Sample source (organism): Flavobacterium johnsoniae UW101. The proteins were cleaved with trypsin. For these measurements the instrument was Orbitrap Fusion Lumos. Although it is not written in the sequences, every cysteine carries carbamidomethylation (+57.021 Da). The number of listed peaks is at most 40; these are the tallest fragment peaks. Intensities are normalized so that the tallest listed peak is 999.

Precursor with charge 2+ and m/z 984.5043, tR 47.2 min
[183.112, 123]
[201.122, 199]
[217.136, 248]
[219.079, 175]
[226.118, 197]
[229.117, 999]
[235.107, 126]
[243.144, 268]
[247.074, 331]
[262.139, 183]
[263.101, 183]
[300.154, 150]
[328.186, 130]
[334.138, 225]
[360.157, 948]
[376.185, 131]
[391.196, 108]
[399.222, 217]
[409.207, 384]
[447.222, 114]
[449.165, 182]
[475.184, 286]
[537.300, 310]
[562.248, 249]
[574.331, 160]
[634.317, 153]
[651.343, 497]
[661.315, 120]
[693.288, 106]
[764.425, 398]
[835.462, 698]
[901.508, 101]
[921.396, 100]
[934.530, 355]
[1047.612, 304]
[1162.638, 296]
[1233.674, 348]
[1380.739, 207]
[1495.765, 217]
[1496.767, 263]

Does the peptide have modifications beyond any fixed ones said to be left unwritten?
No, nothing to report.

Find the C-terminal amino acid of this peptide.
The residue is lysine (K).

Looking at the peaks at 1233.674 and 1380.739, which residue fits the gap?
Gap: 147.065 | Match: phenylalanine (F) | Residue mass: 147.068

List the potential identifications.
IDMLDFADLVALNKFDK - 99%

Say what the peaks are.
a2: 201.12
int DM-CO: 219.08
b2: 229.12
int DF-CO: 235.11
int NK: 243.14
int DM: 247.07
y2: 262.14
int DF: 263.10
int ADL: 300.15
int DLV: 328.19
int DFA: 334.14
b3: 360.16
int LDF: 376.19
y3-H2O: 391.20
int ADLV: 399.22
y3: 409.21
int LDFA: 447.22
int DFAD: 449.17
int DMLD: 475.18
y4: 537.30
y5-NH3: 634.32
y5: 651.34
y6: 764.43
y7: 835.46
b8: 921.40
y8: 934.53
y9: 1047.61
y10: 1162.64
y11: 1233.67
y12: 1380.74
y13: 1495.77
y13 13C: 1496.77

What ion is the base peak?
Peak m/z 229.117 -> b2: the first 2 residues (ID), charge 1+.